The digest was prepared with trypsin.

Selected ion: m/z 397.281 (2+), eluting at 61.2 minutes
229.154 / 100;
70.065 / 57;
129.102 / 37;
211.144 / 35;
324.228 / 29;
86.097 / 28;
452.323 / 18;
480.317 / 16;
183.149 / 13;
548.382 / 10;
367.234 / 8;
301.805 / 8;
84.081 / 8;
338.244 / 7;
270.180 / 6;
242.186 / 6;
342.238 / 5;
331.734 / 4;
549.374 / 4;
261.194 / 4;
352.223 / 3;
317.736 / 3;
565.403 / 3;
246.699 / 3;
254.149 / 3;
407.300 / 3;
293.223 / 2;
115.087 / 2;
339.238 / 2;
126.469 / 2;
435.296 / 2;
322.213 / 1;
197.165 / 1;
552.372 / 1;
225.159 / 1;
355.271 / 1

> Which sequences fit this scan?
LKPLLPL, probability 95%

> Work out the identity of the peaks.
70.065 imm P; 84.081 imm K-NH3; 86.097 imm L/I; 211.144 y2-H2O; 225.159 b2-NH3; 229.154 y2; 242.186 b2; 322.213 b3-NH3; 324.228 y3-H2O; 331.734 b6++; 339.238 b3; 342.238 y3; 435.296 b4-NH3; 452.323 b4; 548.382 b5-NH3; 552.372 y5; 565.403 b5

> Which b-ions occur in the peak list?
b2, b3, b4, b5 and b6.

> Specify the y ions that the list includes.
y2, y3 and y5.